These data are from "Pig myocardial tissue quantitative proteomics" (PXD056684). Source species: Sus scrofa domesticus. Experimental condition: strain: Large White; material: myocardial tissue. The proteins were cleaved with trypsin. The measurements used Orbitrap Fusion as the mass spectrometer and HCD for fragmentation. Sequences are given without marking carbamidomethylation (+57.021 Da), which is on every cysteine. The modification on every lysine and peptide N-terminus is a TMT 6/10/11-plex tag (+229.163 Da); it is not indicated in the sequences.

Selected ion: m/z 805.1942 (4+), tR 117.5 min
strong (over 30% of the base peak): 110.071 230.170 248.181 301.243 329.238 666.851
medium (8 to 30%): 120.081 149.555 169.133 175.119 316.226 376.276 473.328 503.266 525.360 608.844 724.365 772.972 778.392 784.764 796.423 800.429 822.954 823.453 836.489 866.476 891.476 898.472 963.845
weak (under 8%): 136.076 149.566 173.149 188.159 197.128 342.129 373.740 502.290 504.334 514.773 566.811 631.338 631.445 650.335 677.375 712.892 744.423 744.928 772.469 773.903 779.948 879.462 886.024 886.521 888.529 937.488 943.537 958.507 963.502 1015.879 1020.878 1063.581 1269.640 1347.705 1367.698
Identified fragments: 175.119 (y1 +R), 631.445 (y3 +VK), 316.226 (y3^2+), 373.740 (y4^2+ +D), 502.290 (y6^2+ +QE), 566.811 (y7^2+ +E), 631.338 (y8^2+ +E), 666.851 (y9^2+ +A), 724.365 (y10^2+ +D), 773.903 (y11^2+ +V), 784.764 (y16^3+), 898.472 (y19^3+ +PED), 963.845 (y21^3+ +PV), 329.238 (b1 +V), 525.360 (b3 +PV), 866.476 (b6 +PED), 744.423 (b9^2+ +KYT), 779.948 (b10^2+ +A), 836.489 (b11^2+ +L), 886.024 (b12^2+ +V), 943.537 (b13^2+ +D), 301.243 (a1), 169.133 (int(PV-CO)), 197.128 (int(PV)), 342.129 (int(PED)), 963.502 (int(PEDKYT)), 136.076 (imm Y), 230.170 (cleaved tag), 744.928 (b9^2+ iso1), 886.521 (b12^2+ iso1)
Sequence: VPVPEDKYTALVDAEEQEDVKR [99%]
Modified residues: only the fixed ones
Formula: C134[13C]12H236N31[15N]3O46
Monoisotopic mass: 3216.7487 Da
Precursor error: -0.3 ppm
Bond coverage: 14 of 21
From protein: ATP synthase peripheral stalk subunit d, mitochondrial (ATP5PD, A0A8D0MU98)
Species: Sus scrofa
Observed mass: 3216.748 Da
Residues the ladder does not order: P2-V3, P4-D6, K7-T9, Q17-E18, V20-K21